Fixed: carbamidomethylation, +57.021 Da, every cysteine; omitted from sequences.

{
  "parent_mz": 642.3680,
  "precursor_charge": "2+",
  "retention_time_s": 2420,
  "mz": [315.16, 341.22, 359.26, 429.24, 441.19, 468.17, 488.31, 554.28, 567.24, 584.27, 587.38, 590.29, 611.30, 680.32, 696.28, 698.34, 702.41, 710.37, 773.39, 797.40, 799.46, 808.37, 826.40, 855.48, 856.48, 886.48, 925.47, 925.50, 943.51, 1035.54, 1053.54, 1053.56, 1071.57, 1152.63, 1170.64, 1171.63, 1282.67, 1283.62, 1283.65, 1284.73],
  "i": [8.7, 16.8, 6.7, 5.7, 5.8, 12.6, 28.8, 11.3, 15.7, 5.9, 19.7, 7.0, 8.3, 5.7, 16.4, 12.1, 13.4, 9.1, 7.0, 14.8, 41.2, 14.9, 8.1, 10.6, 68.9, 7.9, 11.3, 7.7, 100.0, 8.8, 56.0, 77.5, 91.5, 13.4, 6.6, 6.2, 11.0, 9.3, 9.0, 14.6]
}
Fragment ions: 315.16 (int VQS); 341.22 (b3); 359.26 (y3); 488.31 (y4); 554.28 (int PDVEL); 587.38 (y5); 680.32 (b7-17); 702.41 (y6); 799.46 (y7); 856.48 (y8); 925.47 (b9); 925.50 (y9-18); 943.51 (y9); 1053.56 (y10-18); 1071.57 (y10); 1152.63 (y11-18); 1170.64 (y11)
Leading candidate: IVQSGPDVELVK
Confidence in the match: very strong, 99%
Monoisotopic mass: 1282.7133 Da | Mass error: +6.4 ppm | Share of listed intensity explained: 66% | Cleavages seen: 9 of 11 | Observed mass: 1282.721 Da

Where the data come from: The sample analysed here came from Adineta vaga. Recorded for this sample: material: whole animal soluble protein extract. Cleaved with trypsin. Acquisition was done on timsTOF Pro.